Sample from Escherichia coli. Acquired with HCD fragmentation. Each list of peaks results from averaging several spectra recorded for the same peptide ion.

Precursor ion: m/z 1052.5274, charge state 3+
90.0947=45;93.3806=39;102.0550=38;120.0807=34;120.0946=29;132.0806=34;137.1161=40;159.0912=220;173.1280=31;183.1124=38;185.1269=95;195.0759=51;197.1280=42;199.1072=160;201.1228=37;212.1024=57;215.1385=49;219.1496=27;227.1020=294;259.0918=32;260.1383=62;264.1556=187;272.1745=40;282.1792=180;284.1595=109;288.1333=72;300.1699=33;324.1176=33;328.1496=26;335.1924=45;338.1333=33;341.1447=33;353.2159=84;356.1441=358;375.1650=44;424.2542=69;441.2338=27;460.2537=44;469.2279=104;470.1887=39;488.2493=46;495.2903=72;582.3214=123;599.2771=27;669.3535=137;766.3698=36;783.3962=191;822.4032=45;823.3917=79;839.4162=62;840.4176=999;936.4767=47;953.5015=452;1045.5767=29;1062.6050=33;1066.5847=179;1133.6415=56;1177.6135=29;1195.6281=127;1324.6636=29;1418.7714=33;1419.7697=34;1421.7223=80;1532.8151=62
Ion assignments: none made
Possible identities: none found